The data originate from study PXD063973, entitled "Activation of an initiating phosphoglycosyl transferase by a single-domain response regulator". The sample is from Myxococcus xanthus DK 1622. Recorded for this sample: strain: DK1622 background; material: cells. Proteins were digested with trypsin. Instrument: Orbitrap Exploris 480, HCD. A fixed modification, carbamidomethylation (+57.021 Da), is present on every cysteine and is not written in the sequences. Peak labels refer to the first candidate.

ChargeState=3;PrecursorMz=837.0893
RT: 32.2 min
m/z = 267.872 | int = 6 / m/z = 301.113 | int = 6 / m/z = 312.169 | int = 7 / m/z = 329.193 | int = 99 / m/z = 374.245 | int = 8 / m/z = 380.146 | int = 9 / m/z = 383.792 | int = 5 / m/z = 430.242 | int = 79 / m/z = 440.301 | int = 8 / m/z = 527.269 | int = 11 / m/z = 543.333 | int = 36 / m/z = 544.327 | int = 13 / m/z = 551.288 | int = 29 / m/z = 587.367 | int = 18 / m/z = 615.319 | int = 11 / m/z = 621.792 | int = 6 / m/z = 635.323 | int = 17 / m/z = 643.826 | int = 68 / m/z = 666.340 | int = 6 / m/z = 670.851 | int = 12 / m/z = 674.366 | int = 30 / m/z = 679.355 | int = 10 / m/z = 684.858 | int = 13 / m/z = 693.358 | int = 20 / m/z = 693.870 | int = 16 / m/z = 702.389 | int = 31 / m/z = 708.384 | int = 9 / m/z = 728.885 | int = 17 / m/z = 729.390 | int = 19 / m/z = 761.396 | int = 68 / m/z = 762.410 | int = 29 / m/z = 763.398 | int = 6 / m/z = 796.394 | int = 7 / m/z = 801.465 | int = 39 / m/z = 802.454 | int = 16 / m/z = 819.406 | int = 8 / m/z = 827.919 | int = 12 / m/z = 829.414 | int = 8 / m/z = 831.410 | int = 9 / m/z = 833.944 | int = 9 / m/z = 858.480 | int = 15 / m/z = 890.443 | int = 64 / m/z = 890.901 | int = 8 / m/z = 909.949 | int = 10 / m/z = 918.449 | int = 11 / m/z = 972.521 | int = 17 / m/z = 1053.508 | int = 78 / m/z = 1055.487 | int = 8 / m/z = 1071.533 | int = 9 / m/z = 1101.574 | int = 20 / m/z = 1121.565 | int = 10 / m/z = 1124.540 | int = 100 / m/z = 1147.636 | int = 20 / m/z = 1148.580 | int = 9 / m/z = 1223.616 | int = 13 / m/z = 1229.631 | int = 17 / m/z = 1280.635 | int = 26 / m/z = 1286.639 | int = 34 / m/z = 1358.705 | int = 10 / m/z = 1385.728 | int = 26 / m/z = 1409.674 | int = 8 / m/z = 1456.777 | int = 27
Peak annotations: 329.193 = y3; 430.242 = y4; 543.333 = y5; 674.366 = y6; 761.396 = y7; 890.443 = y8; 1053.508 = y9; 1124.540 = y10; 1223.616 = y11; 1280.635 = y12; 440.301 = b4; 587.367 = b5; 702.389 = b6; 801.465 = b7; 858.480 = b8; 972.521 = b9; 1101.574 = b10; 551.288 = b10(2+); 1229.631 = b11; 615.319 = b11(2+); 1286.639 = b12; 643.826 = b12(2+); 1385.728 = b13; 693.358 = b13(2+); 1456.777 = b14; 728.885 = b14(2+); 918.449 = b17(2+); 312.169 = y3-NH3; 635.323 = b12-NH3(2+); 684.858 = b13-NH3(2+); 909.949 = b17-NH3(2+); 831.410 = precursor-NH3(3+); 301.113 = internal-GNE; 380.146 = internal-YES; 729.390 = b14(2+) iso1
Peptide call: RLGIFDVGNEQGVAYESMLTPGR, 99%
Modified residues: none
Molecular formula: C109H173N31O35S
Backbone bonds with an ion: 17 of 22
Protein: Helicase HerA central domain-containing protein (MXAN_4539, Q1D3R6)
Location: 560-582
Protein's organism: Myxococcus xanthus
Precursor neutral mass: 2508.246 Da
Stretches of unproven order: R1-I4, P21-R23